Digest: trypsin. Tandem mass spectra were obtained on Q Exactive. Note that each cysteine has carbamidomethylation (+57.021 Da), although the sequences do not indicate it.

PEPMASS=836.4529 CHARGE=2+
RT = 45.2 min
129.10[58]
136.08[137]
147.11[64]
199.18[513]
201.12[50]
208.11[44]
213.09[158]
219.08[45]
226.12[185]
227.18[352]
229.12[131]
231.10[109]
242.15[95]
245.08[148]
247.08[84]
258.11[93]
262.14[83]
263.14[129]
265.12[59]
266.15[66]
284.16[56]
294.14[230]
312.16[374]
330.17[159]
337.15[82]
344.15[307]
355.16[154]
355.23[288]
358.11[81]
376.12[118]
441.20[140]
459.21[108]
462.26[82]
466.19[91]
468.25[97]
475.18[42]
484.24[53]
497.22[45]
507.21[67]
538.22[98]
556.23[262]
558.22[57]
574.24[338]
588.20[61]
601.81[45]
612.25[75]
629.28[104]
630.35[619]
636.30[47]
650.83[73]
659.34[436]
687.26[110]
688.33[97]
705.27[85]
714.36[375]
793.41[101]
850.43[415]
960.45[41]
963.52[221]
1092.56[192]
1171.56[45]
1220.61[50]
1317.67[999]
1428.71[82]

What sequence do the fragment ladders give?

The neutral mass is 1670.891 Da for the 2+ precursor at m/z 836.4529.

Take water plus a proton (19.018) as the start and read the y series from the C-terminus:
y1 147.11: +128.09 = K
y2 262.14: +115.03 = D
y4 462.26: +200.12 = a gap that may be L/I + S, or T + V (this step gives no order)
y6 630.35: +168.09 = a gap that may be A + P (this step gives no order)
y7 793.41: +163.06 = Y
y8 850.43: +57.02 = G
y9 963.52: +113.09 = L/I
y10 1092.56: +129.04 = E
y11 1220.61: +128.05 = Q
y12 1317.67: +97.06 = P
From the end of the y ladder to the whole peptide (MH+): 354.23 = an open gap

Starting from a proton (1.007), the b series reads from the N-terminus:
b2 227.18: +226.17 = perhaps L/I + L/I
b3 355.23: +128.05 = Q

Result: {226.17}QPQELGY{168.09}{200.12}DK, incomplete where a mass is shown. L is written for L/I.

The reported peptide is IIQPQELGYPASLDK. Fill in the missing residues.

226.17 Da is II, whose residues add up to 226.168.
168.09 Da is PA, whose residues add up to 168.090.
200.12 Da is SL, whose residues add up to 200.116.
The peptide's calculated mass is 1670.888 Da.

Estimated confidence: 0.99
Ions assigned:
* 129.10 = y1-18
* 136.08 = Y immonium
* 147.11 = y1
* 199.18 = a2
* 201.12 = internal SL
* 226.12 = internal QP
* 227.18 = b2
* 229.12 = internal LD
* 242.15 = internal IQ
* 258.11 = internal QE
* 262.14 = y2
* 337.15 = internal PQE-18
* 355.16 = internal PQE
* 355.23 = b3
* 462.26 = y4
* 468.25 = internal PQEL
* 484.24 = internal PASLD
* 601.81 = y11-18^2
* 630.35 = y6
* 650.83 = y12-17^2
* 659.34 = y12^2
* 688.33 = internal PQELGY
* 714.36 = y13-18^2
* 793.41 = y7
* 850.43 = y8
* 963.52 = y9
* 1092.56 = y10
* 1220.61 = y11
* 1317.67 = y12
* 1428.71 = y13-17